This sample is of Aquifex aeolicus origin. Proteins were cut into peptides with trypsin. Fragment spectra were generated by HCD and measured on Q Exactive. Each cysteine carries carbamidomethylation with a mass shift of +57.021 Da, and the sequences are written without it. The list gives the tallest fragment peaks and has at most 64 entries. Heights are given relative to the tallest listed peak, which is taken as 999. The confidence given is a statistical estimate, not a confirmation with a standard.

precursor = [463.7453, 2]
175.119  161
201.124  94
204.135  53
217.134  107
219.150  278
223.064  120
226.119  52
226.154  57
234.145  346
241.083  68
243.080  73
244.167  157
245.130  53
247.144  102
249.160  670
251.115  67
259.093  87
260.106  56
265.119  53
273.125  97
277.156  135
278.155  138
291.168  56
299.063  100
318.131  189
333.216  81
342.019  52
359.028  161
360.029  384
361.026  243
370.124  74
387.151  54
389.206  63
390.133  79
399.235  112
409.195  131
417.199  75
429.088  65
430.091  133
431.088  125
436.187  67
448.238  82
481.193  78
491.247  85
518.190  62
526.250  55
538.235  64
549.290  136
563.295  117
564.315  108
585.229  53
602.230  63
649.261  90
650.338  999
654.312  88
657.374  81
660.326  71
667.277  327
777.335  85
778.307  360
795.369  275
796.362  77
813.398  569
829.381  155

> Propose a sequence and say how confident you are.
  IYTTDVSK 99%

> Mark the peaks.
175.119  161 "none"
201.124  94 "none"
204.135  53 "none"
217.134  107 "none"
219.150  278 "none"
223.064  120 "none"
226.119  52 "none"
226.154  57 "none"
234.145  346 "y2"
241.083  68 "none"
243.080  73 "none"
244.167  157 "none"
245.130  53 "none"
247.144  102 "none"
249.160  670 "a2"
251.115  67 "none"
259.093  87 "none"
260.106  56 "none"
265.119  53 "none"
273.125  97 "none"
277.156  135 "b2"
278.155  138 "none"
291.168  56 "none"
299.063  100 "none"
318.131  189 "int TTD"
333.216  81 "y3"
342.019  52 "none"
359.028  161 "none"
360.029  384 "none"
361.026  243 "none"
370.124  74 "none"
387.151  54 "none"
389.206  63 "none"
390.133  79 "none"
399.235  112 "none"
409.195  131 "none"
417.199  75 "int TTDV"
429.088  65 "none"
430.091  133 "none"
431.088  125 "none"
436.187  67 "none"
448.238  82 "y4"
481.193  78 "int YTTD"
491.247  85 "none"
518.190  62 "none"
526.250  55 "none"
538.235  64 "none"
549.290  136 "y5"
563.295  117 "none"
564.315  108 "none"
585.229  53 "none"
602.230  63 "none"
649.261  90 "none"
650.338  999 "y6"
654.312  88 "none"
657.374  81 "none"
660.326  71 "none"
667.277  327 "none"
777.335  85 "none"
778.307  360 "none"
795.369  275 "none"
796.362  77 "y7-NH3"
813.398  569 "y7"
829.381  155 "none"